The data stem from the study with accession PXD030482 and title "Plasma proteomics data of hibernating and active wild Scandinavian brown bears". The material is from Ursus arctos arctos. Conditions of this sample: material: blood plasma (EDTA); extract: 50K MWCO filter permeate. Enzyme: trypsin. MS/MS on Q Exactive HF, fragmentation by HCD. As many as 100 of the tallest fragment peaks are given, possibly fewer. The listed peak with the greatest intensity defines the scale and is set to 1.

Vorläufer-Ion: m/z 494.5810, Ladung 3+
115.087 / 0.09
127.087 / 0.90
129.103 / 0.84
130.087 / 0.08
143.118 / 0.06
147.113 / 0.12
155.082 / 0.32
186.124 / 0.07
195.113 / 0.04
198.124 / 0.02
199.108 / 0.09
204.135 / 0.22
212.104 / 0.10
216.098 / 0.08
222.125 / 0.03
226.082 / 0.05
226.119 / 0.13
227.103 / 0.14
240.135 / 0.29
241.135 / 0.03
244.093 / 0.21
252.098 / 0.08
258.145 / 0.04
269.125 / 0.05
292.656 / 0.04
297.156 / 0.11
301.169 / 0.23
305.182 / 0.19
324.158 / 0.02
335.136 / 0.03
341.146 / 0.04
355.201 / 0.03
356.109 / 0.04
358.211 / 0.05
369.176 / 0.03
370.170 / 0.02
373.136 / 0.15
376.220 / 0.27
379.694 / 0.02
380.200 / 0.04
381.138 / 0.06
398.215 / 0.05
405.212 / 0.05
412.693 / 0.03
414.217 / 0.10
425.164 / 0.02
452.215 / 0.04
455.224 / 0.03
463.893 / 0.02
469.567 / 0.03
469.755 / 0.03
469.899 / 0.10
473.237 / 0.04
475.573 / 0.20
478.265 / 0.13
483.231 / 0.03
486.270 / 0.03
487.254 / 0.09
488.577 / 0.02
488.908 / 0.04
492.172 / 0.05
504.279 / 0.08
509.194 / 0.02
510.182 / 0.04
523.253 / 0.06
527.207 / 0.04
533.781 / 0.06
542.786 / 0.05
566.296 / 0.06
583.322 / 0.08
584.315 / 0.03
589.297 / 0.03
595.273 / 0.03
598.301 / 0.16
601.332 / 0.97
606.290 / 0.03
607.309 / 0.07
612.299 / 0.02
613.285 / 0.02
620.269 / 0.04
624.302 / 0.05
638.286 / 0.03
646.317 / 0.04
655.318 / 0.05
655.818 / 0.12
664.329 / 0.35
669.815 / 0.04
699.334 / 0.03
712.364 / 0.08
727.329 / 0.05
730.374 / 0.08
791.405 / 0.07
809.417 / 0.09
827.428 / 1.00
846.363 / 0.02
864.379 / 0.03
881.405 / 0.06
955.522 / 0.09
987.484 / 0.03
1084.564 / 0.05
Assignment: GPNEEKPEPQATGK
Reliability: 0.99
Modifications: none
Elemental formula: C62H100N18O24
Precursor error: +3.6 ppm
Share of listed intensity explained: 87%
Bond coverage: 13 of 13
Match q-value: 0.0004
Order taken from the database: none
Peak annotations:
m/z 127.087: a2
m/z 129.103: y1-H2O
m/z 130.087: y1-NH3
m/z 147.113: y1
m/z 155.082: b2
m/z 186.124: y2-H2O
m/z 198.124: PQ-CO internal
m/z 199.108: PE-CO internal
m/z 204.135: y2
m/z 212.104: PN internal
m/z 216.098: NE-CO internal
m/z 226.082: NE-H2O internal
m/z 226.119: PQ internal
m/z 227.103: PE internal
m/z 240.135: EK-H2O internal
m/z 244.093: NE internal
m/z 252.098: b3-NH3
m/z 258.145: EK internal
m/z 269.125: b3
m/z 292.656: y6-NH3++
m/z 297.156: PQA internal
m/z 301.169: y6++
m/z 305.182: y3
m/z 324.158: PEP internal
m/z 341.146: PNE internal
m/z 355.201: EKP internal
m/z 358.211: y4-H2O
m/z 373.136: NEE internal
m/z 376.220: y4
m/z 381.138: b4-NH3
m/z 405.212: y8-H2O++
m/z 414.217: y8++
m/z 452.215: PEPQ internal
m/z 455.224: PQATG internal
m/z 469.755: y9-NH3++
m/z 475.573: y13+++
m/z 478.265: y9++
m/z 486.270: y5-H2O
m/z 487.254: y5-NH3
m/z 488.577: precursor-H2O+++
m/z 488.908: precursor-NH3+++
m/z 504.279: y5
m/z 510.182: b5-NH3
m/z 523.253: PEPQA internal
m/z 527.207: b5
m/z 533.781: y10-H2O++
m/z 542.786: y10++
m/z 583.322: y6-H2O
m/z 598.301: y11-H2O++
m/z 601.332: y6
m/z 607.309: y11++
m/z 624.302: PEPQAT internal
m/z 655.318: y12-H2O++
m/z 655.818: y12-NH3++
m/z 664.329: y12++
m/z 712.364: y7-H2O
m/z 730.374: y7
m/z 809.417: y8-H2O
m/z 827.428: y8
m/z 864.379: b8-NH3
m/z 881.405: b8
m/z 955.522: y9
m/z 1084.564: y10